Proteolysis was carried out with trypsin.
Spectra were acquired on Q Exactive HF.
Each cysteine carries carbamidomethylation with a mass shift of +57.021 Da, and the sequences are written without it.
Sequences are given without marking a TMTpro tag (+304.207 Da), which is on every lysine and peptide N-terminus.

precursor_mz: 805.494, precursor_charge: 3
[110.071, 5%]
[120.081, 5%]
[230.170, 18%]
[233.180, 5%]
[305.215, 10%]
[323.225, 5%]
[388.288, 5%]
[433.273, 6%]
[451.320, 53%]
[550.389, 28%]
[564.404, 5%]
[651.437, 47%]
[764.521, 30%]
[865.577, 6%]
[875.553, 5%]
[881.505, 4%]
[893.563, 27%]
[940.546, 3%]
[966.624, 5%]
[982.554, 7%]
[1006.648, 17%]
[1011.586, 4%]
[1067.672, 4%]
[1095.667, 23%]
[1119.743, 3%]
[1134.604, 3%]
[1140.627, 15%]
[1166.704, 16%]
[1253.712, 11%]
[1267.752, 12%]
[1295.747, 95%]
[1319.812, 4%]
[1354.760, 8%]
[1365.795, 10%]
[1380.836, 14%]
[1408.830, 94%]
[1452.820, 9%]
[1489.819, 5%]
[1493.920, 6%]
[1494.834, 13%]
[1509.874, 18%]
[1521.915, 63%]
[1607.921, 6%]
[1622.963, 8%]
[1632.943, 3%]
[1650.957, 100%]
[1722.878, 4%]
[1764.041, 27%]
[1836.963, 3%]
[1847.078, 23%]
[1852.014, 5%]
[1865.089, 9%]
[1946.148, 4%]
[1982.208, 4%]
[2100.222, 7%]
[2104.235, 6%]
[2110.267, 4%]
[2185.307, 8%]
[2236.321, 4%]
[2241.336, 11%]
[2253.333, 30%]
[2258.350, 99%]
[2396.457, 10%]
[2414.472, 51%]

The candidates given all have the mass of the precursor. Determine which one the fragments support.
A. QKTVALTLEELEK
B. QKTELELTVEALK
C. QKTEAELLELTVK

Candidate C: QKTEAELLELTVK. Tally of matched b and y ions: 5 for A, 8 for B and 19 for C.

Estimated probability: 0.99
Labelled peaks:
1650.957: b9
1295.747: b6
1408.830: b7
1521.915: b8
451.320: y1
2414.472: prec
651.437: y3
764.521: y4
550.389: y2
1764.041: b10
893.563: y5
1095.667: b4
1847.078: b11-H2O
1006.648: y6
1166.704: b5
1380.836: a7
1267.752: a6
305.215: tag ion
1865.089: b11
1622.963: a9
1493.920: a8
865.577: b2
433.273: b1
875.553: y5-H2O
966.624: b3
1946.148: b12-H2O
1319.812: y9
1067.672: a4
1982.208: y12
1632.943: b9-H2O